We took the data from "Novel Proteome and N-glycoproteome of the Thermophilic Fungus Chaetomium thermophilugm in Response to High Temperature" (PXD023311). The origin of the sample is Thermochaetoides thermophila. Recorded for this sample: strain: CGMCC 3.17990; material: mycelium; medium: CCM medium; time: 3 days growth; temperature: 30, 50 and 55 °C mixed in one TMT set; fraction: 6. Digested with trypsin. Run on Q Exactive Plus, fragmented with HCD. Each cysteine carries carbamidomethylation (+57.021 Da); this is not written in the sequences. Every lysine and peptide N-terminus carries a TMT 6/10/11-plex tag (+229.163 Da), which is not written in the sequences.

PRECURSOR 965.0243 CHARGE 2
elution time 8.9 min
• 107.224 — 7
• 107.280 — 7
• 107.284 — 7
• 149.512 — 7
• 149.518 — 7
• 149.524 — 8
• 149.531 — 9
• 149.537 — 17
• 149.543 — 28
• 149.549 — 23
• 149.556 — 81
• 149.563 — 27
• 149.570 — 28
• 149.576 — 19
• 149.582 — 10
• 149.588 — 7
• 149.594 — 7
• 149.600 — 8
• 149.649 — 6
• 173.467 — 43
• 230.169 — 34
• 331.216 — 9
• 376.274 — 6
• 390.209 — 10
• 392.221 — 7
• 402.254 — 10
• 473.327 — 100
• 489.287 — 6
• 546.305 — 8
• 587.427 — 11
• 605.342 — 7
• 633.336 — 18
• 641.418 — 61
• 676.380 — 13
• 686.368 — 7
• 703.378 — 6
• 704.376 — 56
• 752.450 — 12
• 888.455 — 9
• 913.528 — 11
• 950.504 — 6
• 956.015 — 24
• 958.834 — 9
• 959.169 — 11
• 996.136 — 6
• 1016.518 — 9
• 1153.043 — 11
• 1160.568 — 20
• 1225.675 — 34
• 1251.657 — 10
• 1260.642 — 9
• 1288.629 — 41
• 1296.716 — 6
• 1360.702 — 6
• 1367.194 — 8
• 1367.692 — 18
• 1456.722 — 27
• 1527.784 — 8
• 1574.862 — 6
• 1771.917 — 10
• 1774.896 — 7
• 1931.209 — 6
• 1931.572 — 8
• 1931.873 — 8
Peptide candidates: {"TASGSAPSQGSQPAPK": "very strong, 99%"}
PTMs: only the fixed ones; Elemental formula: C76[13C]8H139N21[15N]2O28; Theoretical neutral mass: 1928.0369 Da; Mass error: -1.5 ppm; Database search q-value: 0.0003; Protein match: Uncharacterized protein (CTHT_0062390, G0SE46); Protein positions: 2-17; Precursor neutral mass: 1928.034 Da
Peak labels: 230.169 is cleaved tag, 331.216 is b1, 376.274 is y1, 402.254 is b2, 473.327 is y2, 489.287 is b3, 546.305 is b4, 605.342 is a5, 633.336 is b5, 641.418 is y4, 676.380 is a6, 686.368 is b6-H2O, 704.376 is b6, 752.450 is y5-NH3, 888.455 is b8, 913.528 is y7, 956.015 is p-H2O++, 1016.518 is b9, 1160.568 is b11, 1225.675 is y10, 1260.642 is a12, 1288.629 is b12, 1296.716 is y11, 1367.692 is b13-H2O, 1456.722 is b14, 1527.784 is y14